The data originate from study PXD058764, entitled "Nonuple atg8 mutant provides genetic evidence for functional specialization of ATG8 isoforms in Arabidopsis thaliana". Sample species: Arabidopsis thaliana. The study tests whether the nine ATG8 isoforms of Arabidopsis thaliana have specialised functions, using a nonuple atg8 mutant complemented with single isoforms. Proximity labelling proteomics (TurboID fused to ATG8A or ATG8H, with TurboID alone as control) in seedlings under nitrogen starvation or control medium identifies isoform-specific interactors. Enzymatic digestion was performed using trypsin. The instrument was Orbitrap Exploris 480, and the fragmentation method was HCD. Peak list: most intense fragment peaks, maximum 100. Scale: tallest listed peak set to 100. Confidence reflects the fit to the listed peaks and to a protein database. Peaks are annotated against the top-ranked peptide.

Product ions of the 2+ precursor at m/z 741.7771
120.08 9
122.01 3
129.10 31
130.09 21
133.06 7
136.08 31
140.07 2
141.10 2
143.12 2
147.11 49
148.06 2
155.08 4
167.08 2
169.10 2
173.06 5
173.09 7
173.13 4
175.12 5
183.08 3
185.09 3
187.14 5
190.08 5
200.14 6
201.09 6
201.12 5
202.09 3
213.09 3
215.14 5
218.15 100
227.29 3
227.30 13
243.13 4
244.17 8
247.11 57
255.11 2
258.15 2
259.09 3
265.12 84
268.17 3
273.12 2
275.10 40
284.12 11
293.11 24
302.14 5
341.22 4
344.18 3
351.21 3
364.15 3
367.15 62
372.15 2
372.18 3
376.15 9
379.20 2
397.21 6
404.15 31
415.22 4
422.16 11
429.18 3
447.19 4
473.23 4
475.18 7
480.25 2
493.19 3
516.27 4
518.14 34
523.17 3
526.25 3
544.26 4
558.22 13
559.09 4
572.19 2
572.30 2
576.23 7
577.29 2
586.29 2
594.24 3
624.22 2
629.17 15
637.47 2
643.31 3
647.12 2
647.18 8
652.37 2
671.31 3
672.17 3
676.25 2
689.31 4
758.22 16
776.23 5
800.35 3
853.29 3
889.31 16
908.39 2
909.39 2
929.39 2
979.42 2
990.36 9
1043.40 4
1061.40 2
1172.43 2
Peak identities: y(1) +K = 147.11 | y(2) +A = 218.15 | y(3) +C[+45.9877] = 367.15 | y(4) +C[+47.9847] = 518.14 | y(5) +E = 647.18 | y(6) +E = 776.23 | y(7) +L = 889.31 | y(8) +T = 990.36 | y(9) +A = 1061.40 | b(2) +EY = 293.11 | b(3) +E = 422.16 | b(4) +A = 493.19 | b(5) +T = 594.24 | y(1)-H2O = 129.10 | y(1)-NH3 = 130.09 | y(2)-H2O = 200.14 | y(2)-NH3 = 201.12 | y(5)-H2O = 629.17 | y(6)-H2O = 758.22 | y(9)-H2O = 1043.40 | y(10)-H2O = 1172.43 | b(2)-H2O = 275.10 | b(3)-H2O = 404.15 | b(4)-H2O = 475.18 | b(5)-H2O = 576.23 | b(6)-H2O = 689.31 | a(2) = 265.12 | internal AT-H2O = 155.08 | internal AT = 173.09 | internal EA-H2O = 183.08 | internal TL-CO = 187.14 | internal EA = 201.09 | internal TL = 215.14 | internal LE = 243.13 | internal EE = 259.09 | internal EAT-H2O = 284.12 | internal EAT = 302.14 | internal TLE = 344.18 | internal YEA = 364.15 | internal LEE = 372.18 | internal EATL = 415.22 | internal TLEE = 473.23 | internal LEEC[+47.9847] = 523.17 | internal EEC[+47.9847]C[+45.9877] = 559.09 | immonium Y = 136.08
Plausible peptides:
* EYEATLEEC[+47.9847]C[+45.9877]AK, very likely
Chemical formula: C58H91N13O26S3
Calculated mass: 1481.5360 Da
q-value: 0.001
From protein: Albumin (ALB, P02769)
Protein positions: 375-386
Organism: Bos taurus
Measured neutral mass: 1481.540 Da
Order taken from the database: E1-Y2